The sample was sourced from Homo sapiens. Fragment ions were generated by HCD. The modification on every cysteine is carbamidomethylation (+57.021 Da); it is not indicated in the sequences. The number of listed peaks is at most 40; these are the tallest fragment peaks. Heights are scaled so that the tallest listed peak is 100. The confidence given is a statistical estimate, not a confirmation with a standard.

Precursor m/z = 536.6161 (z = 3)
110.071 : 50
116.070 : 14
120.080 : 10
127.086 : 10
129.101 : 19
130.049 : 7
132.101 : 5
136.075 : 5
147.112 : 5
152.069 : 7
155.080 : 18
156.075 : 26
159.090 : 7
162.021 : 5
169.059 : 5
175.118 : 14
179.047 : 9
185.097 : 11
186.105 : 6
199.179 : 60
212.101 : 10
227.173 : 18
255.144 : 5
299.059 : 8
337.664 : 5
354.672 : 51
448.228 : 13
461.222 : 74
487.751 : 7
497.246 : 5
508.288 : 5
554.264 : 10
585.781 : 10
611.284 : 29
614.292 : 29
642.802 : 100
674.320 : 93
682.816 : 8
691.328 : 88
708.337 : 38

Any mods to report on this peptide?
No, nothing to report.

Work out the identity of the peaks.
y(1) 175.118
y(3) 448.228
y(5) 674.320
y(5)++ 337.664
y(10)++ 585.781
y(11)++ 614.292
y(12)++ 642.802
y(13)++ 691.328
y(13)+++ 461.222
b(2) 227.173
y(13)-NH3++ 682.816
a(2) 199.179
internal-PG-CO 127.086
internal-PG 155.080
internal-PGG 212.101
internal-PGRAD 497.246
imm W 159.090

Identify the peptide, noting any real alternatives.
* LLPGGPGRADPESWR, firm, 99%